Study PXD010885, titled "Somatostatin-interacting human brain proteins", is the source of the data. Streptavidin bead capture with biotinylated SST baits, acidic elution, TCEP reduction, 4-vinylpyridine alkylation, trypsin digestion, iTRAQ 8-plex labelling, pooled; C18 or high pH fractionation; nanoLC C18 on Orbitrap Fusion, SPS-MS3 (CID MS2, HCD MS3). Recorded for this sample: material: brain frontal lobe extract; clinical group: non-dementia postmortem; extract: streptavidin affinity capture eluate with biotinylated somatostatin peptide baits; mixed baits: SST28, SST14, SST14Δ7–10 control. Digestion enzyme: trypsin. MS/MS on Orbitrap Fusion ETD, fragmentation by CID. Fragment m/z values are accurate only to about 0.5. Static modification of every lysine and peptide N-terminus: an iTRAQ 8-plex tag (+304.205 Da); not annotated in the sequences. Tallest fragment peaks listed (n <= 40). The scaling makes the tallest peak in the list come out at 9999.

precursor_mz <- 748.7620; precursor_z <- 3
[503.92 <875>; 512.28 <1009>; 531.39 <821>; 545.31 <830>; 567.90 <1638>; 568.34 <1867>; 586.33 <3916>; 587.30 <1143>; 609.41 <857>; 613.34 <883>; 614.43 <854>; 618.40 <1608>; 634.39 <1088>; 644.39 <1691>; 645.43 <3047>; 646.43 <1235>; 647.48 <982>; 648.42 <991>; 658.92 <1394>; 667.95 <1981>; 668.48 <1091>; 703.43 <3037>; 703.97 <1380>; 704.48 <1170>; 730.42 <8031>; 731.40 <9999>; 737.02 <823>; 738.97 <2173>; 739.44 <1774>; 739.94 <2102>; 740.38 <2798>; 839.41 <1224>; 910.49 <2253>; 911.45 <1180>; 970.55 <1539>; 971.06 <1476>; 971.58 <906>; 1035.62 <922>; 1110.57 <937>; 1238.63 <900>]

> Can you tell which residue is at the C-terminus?
It is arginine (R).

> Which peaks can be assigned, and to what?
503.92: b4(2+); 567.90: b5(2+); 618.40: b6(2+); 658.92: b7-H2O(2+); 667.95: b7(2+); 703.43: b8(2+); 740.38: y6; 839.41: y7; 910.49: y8; 911.45: y8 13C; 1035.62: b14(2+); 1110.57: y10; 1238.63: y11

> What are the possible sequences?
1. KLGVQTVAVYSEADR [confident]

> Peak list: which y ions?
y6, y7, y8, y10 and y11.

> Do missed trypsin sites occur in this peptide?
1 missed: after K1.

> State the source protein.
Methylcrotonoyl-CoA carboxylase subunit alpha, mitochondrial (MCCC1, Q96RQ3), residues 70 to 84.